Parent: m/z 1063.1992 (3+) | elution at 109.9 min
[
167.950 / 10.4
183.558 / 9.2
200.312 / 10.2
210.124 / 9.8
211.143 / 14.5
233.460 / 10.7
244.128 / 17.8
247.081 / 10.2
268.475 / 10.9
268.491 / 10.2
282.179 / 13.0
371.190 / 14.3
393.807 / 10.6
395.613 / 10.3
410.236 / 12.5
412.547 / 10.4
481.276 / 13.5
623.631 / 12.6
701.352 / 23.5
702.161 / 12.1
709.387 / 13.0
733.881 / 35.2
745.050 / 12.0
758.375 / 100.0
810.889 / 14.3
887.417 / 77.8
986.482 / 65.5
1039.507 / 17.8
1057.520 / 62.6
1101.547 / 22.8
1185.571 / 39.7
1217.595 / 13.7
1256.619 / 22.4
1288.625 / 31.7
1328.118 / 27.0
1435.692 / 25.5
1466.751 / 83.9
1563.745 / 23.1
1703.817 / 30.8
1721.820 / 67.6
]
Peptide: D[Carbamidomethyl]VVFNYLHATAFQGTPLAQAVEGPSENVR (confidence 40%) or [Carbamidomethyl]-DVVFNYLHATAFQGTPLAQAVEGPSENVR (confidence 5%)
The doubt is over which residue is modified.
Matched peaks, taking the likeliest candidate: y7 (758.375) | y14 (1466.751) | y8 (887.417) | b15 (1721.820) | y9 (986.482) | y10 (1057.520) | y11 (1185.571) | y14++ (733.881) | b11 (1288.625) | b15-H2O (1703.817) | b12 (1435.692) | y6 (701.352) | b13 (1563.745) | b20++ (1101.547) | y12 (1256.619) | a2 (244.128) | y10-H2O (1039.507) | int PL (211.143) | b3 (371.190) | b14++ (810.889) | b10 (1217.595) | int PLAQA (481.276) | int PLA (282.179) | int PLAQ (410.236)

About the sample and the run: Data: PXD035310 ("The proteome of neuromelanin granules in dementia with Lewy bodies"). The sample originates from Homo sapiens. The protease here was trypsin. Note that the data were acquired on Orbitrap Fusion Lumos with HCD fragmentation.